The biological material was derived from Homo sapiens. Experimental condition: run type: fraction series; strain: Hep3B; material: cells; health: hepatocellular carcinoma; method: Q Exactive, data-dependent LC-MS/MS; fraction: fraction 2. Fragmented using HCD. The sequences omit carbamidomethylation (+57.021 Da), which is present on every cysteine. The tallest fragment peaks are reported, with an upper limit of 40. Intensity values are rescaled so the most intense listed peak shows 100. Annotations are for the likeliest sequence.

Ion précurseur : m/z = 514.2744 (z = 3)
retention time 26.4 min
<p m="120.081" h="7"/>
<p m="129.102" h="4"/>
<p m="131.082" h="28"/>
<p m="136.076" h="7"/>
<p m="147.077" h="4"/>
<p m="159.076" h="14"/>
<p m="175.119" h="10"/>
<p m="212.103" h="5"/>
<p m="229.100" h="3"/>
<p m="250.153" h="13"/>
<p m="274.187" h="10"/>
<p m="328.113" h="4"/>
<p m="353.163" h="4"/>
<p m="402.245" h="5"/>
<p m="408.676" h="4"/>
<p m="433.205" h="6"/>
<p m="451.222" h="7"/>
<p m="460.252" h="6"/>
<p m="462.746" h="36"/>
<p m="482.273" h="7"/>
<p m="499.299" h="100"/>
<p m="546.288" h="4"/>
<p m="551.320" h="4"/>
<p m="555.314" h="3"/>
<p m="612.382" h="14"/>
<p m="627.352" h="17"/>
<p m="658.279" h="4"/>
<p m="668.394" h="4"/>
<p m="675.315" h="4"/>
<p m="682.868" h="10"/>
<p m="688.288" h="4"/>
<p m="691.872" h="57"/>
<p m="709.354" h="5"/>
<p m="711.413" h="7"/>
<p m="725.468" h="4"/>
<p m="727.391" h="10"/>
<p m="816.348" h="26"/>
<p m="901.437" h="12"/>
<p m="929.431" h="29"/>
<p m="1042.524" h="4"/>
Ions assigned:
175.12 → y1 +R
402.25 → y3 +NL
499.30 → y4 +P
250.15 → y4++
612.38 → y5 +L
725.47 → y6 +L
627.35 → y10++
691.87 → y11++ +E
727.39 → y12++ +A
159.08 → b2 +SA
688.29 → b6
816.35 → b7 +Q
408.68 → b7++
929.43 → b8 +L
1042.52 → b9 +L
482.27 → y4-NH3
682.87 → y11-H2O++
131.08 → a2
901.44 → a8
212.10 → internal-PN
Possible identities: {"SAEERDQLLPNLR": "99%"}
Share of listed intensity explained: 74% | Bond coverage: 9 of 12 | Organism: Homo sapiens | Measured neutral mass: 1539.801 Da | Residues whose order the peaks leave open: E4-D6, N11-L12